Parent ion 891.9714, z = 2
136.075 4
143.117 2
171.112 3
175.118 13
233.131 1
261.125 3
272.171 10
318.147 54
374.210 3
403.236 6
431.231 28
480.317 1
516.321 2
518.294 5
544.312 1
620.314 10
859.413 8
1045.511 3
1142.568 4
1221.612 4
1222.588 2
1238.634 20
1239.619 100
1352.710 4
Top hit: AVM[Oxidation]ILPPSVPQ[Deamidated]DLTER - highly likely
PTMs: oxidation on M3 and deamidation on Q11
Elemental formula: C78H131N19O26S
Monoisotopic mass: 1781.9233 Da
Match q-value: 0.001
Fragment assignments: a2 at 143.117, b2 at 171.112, y1 at 175.118, internal M[Oxidation]I-CO at 233.131, internal M[Oxidation]I at 261.125, b3 at 318.147, internal M[Oxidation]IL at 374.210, a4 at 403.236, b4 at 431.231, b5-CH4SO at 480.317, a5 at 516.321, y4 at 518.294, b5 at 544.312, y11 2+ at 620.314, y7 at 859.413, y9 at 1045.511, y10 at 1142.568, y11-H2O at 1221.612, y11-NH3 at 1222.588, y11 at 1239.619, y12 at 1352.710

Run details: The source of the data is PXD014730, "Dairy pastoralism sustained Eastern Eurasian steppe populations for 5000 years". Sample conditions: organism: Homo sapiens (ancient); material: dental calculus; extract: demineralized, SP3 protein extraction. Cleaved with trypsin. The instrument was Q Exactive.